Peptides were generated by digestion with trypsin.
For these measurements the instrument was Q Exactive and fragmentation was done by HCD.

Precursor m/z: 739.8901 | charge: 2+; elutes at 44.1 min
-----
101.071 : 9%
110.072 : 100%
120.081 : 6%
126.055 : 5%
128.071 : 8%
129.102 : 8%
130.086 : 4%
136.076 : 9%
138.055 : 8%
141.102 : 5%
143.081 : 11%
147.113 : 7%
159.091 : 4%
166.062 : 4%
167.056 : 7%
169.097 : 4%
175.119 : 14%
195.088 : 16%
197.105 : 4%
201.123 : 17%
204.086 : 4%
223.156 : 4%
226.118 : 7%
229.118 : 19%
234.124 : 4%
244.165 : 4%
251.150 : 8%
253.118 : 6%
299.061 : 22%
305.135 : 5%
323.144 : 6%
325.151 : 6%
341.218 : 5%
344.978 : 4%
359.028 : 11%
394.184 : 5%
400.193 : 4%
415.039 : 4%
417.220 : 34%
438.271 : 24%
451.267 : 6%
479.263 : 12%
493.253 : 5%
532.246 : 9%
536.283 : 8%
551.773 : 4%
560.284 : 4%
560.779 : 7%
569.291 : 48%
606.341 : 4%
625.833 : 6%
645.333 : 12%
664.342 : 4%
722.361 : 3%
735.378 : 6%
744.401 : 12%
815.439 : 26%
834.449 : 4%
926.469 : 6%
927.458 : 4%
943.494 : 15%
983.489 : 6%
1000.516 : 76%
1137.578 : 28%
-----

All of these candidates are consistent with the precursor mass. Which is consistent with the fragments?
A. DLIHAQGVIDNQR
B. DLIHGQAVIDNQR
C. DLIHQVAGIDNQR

Pick B, DLIHGQAVIDNQR. Matches among the b and y ions: 13 for A, 17 for B and 11 for C.

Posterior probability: 0.99
Peak labels: immonium Q at 101.071, immonium H at 110.072, y1 at 175.119, internal HG at 195.088, a2 at 201.123, internal IH-CO at 223.156, b2 at 229.118, internal IH at 251.150, internal HGQ at 323.144, internal HGQA at 394.184, y3-NH3 at 400.193, y3 at 417.220, a4 at 451.267, b4 at 479.263, y4 at 532.246, b5 at 536.283, y10-H2O++ at 560.284, y10-NH3++ at 560.779, y10++ at 569.291, y11++ at 625.833, y5 at 645.333, b6 at 664.342, b7 at 735.378, y6 at 744.401, y7 at 815.439, b8 at 834.449, y8-NH3 at 926.469, y8 at 943.494, y9-NH3 at 983.489, y9 at 1000.516, y10 at 1137.578